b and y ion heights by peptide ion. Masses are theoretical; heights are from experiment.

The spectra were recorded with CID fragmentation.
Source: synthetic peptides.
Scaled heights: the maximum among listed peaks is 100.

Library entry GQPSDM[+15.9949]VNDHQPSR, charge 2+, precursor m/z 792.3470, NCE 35
359.20	12	y3
487.26	4	y4
550.25	4	y9(2+)
624.32	8	y5
699.81	100	y12(2+)
731.30	1	b7
739.35	7	y6
853.39	6	y7
952.46	3	y8
960.37	2	b9
1097.43	5	b10
1099.49	5	y9
1214.52	1	y10
1225.49	13	b11
1301.55	1	y11
1398.61	5	y12

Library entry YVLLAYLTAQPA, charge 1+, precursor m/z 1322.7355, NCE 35
560.34	2	b5
723.41	7	b6
836.49	13	b7
937.54	14	b8
1008.58	48	b9
1136.64	100	b10
1233.69	2	b11

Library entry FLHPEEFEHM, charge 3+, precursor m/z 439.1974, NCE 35
150.06	4	y1
261.16	5	b2
282.12	7	y4(2+)
287.12	6	y2
312.66	15	b5(2+)
377.18	14	b6(2+)
398.22	52	b3
411.16	11	y6(2+)
416.16	12	y3
450.72	18	b7(2+)
459.69	100	y7(2+)
515.24	4	b8(2+)
528.22	42	y8(2+)
563.23	21	y4
583.77	15	b9(2+)
584.76	55	y9(2+)
624.31	6	b5
692.27	12	y5
753.36	7	b6
821.31	2	y6
900.43	2	b7
918.37	15	y7
1029.47	2	b8

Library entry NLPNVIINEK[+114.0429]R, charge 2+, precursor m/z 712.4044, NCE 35
417.26	3	y2
538.30	4	b5
546.30	2	y3
598.84	100	y9(2+)
651.38	3	b6
655.38	4	y10(2+)
660.34	9	y4
764.47	2	b7
773.43	8	y5
886.51	10	y6
985.58	2	y7
1196.67	7	y9

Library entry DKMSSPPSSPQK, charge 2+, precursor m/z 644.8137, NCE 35
244.13	11	b2
370.70	1	y7(2+)
372.22	4	y3
375.17	2	b3
459.26	8	y4
462.20	9	b4
523.25	7	y10(2+)
546.29	10	y5
549.23	45	b5
587.30	74	y11(2+)
740.39	100	y7
743.34	1	b7
827.43	30	y8
830.37	6	b8
917.40	4	b9
1045.50	11	y10
1142.51	2	b11

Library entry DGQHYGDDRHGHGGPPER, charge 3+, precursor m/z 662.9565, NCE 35
301.11	4	b3
375.19	4	y7(2+)
403.70	3	y8(2+)
438.17	10	b4
472.23	4	y9(2+)
498.27	6	y4
550.28	51	y10(2+)
555.29	3	y5
591.24	6	b10(2+)
601.24	22	b5
607.79	100	y11(2+)
612.31	21	y6
619.75	4	b11(2+)
658.26	1	b6
688.28	8	b12(2+)
693.82	57	y13(2+)
716.79	3	b13(2+)
745.30	3	b14(2+)
749.37	4	y7
773.28	32	b7
775.35	75	y14(2+)
806.39	7	y8
843.88	31	y15(2+)
888.31	11	b8
906.88	18	b17(2+)
907.91	6	y16(2+)
943.45	4	y9
1181.47	1	b10

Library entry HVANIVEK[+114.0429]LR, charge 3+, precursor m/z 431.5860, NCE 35
175.12	4	y1
237.13	2	b2
265.67	2	y3(2+)
268.15	4	b5(2+)
288.20	12	y2
317.69	25	b6(2+)
330.20	8	y4(2+)
379.73	21	y5(2+)
382.21	2	b7(2+)
422.21	17	b4
503.28	3	b8(2+)
528.81	2	y8(2+)
530.34	21	y3
535.30	100	b5
559.82	2	b9(2+)
578.35	1	y9(2+)
634.37	13	b6
659.38	91	y4
758.45	7	y5
763.41	3	b7

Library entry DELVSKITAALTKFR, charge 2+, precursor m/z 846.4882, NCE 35
245.08	6	b2
322.19	3	y2
358.16	22	b3
450.28	4	y3
457.23	10	b4
510.81	2	y9(2+)
544.26	6	b5
551.33	13	y4
574.86	6	y10(2+)
618.38	23	y11(2+)
664.41	15	y5
667.91	16	y12(2+)
672.36	4	b6
685.90	2	b13(2+)
724.45	24	y13(2+)
735.45	26	y6
759.43	1	b14(2+)
785.44	24	b7
788.97	44	y14(2+)
806.49	33	y7
886.49	6	b8
907.54	100	y8
957.53	4	b9
1020.62	92	y9
1028.56	3	b10
1141.65	3	b11
1148.71	26	y10
1235.75	59	y11
1242.69	2	b12
1334.82	8	y12
1370.79	2	b13
1517.86	3	b14

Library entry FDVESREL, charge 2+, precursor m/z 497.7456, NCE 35
261.14	3	y2
263.10	57	b2
317.16	1	y5(2+)
362.17	29	b3
366.70	18	y6(2+)
367.68	8	b6(2+)
417.25	13	y3
424.21	2	y7(2+)
432.20	36	b7(2+)
491.21	11	b4
504.28	51	y4
578.25	3	b5
633.32	82	y5
732.39	100	y6
734.35	14	b6
847.42	10	y7
863.39	15	b7